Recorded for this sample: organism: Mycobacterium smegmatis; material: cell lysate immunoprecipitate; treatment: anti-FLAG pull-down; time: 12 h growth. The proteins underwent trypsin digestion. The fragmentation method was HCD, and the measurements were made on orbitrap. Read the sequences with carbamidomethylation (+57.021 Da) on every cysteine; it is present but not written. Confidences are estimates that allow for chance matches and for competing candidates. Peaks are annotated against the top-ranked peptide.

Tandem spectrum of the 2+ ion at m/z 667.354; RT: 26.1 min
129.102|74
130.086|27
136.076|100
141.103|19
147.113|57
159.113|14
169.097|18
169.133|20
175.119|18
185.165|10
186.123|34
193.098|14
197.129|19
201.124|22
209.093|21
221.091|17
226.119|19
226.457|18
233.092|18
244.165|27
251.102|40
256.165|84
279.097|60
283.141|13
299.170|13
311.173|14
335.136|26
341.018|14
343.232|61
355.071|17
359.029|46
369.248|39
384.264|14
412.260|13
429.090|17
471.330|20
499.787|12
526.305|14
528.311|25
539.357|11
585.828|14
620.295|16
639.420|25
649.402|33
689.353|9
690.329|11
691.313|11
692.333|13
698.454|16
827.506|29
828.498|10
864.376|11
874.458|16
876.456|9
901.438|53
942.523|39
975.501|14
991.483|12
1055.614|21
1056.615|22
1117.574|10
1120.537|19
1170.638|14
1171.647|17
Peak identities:
immonium Y 136.076
y(1)-H2O 129.102
y(3) 343.232
b(2) 279.097
y(1) 147.113
a(2) 251.102
y(8) 942.523
y(7) 827.506
y(1)-NH3 130.086
y(9)(2+) 528.311
y(9) M+1 1056.615
y(9) 1055.614
y(4) 471.330
y(10) M+1 1171.647
y(6) 698.454
y(10)(2+) 585.828
y(10) 1170.638
b(8) 991.483
Top hit: YDLDENLKPVK
Reliability: 99%
Mods: none
Monoisotopic mass: 1332.6925 Da
Neutral mass: 1332.693 Da
Residues the ladder does not order: N6-L7, P9-V10